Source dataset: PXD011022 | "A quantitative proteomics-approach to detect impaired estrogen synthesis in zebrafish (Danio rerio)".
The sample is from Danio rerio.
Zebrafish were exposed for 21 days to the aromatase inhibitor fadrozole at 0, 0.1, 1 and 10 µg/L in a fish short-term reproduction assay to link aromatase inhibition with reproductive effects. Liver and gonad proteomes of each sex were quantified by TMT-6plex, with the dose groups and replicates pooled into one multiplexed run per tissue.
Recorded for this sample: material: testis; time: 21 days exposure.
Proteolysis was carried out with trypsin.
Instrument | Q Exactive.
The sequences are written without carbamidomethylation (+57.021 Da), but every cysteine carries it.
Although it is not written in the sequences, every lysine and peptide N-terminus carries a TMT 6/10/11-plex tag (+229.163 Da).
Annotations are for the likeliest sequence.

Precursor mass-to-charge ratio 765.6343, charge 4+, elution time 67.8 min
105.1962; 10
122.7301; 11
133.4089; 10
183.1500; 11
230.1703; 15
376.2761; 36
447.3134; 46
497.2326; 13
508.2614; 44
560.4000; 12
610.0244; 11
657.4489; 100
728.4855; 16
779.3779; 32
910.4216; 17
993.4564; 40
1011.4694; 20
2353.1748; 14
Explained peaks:
| m/z | ion |
|---|---|
| 376.2761 | y1 |
| 447.3134 | y2 |
| 560.4000 | y3 |
| 657.4489 | y4 |
| 728.4855 | y5 |
| 508.2614 | b2 |
| 779.3779 | b5 |
| 910.4216 | b6 |
| 1011.4694 | b7 |
| 993.4564 | b7-H2O |
| 230.1703 | tag ion |
Putative peptide: YDPSSMTIVSNASCTTNCLAPLAK (90%)
Formula: C124[13C]8H217N31[15N]2O43S3
Theoretical neutral mass: 3058.5179 Da
Matched intensity: 82%
Bonds covered: 9 of 23
Species: Danio rerio
Order taken from the database: Y1-D2, P3-S5, I8-L19